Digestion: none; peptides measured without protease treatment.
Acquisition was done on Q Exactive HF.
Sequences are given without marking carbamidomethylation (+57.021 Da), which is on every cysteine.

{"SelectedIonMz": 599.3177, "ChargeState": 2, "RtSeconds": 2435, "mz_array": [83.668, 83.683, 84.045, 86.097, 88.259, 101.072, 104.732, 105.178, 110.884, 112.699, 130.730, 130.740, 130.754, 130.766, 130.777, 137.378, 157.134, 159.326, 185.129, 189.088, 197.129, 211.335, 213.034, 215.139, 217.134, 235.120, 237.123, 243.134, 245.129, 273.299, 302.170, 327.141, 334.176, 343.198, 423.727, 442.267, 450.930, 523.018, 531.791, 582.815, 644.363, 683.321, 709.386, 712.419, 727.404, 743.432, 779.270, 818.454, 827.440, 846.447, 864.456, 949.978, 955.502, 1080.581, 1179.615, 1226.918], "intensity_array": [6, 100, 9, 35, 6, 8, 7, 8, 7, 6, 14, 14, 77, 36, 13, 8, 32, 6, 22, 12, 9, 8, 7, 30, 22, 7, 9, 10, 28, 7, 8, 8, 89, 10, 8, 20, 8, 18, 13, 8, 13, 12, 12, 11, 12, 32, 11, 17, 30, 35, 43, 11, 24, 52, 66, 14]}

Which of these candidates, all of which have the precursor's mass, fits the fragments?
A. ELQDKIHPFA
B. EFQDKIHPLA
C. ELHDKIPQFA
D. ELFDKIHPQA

Choose A, ELQDKIHPFA. b and y ions with a match: 8 for A, 0 for B, 4 for C and 2 for D.

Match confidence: 99%
Ions assigned:
| m/z | ion |
|---|---|
| 84.045 | imm(E-H2O) |
| 86.097 | imm(L/I) |
| 101.072 | imm(Q) |
| 215.139 | a2 |
| 237.123 | y2 |
| 243.134 | b2 |
| 334.176 | y3 |
| 343.198 | a3 |
| 423.727 | b7-H2O(2+) |
| 709.386 | b6-H2O |
| 712.419 | y6 |
| 727.404 | b6 |
| 827.440 | y7 |
| 846.447 | b7-H2O |
| 864.456 | b7 |
| 955.502 | y8 |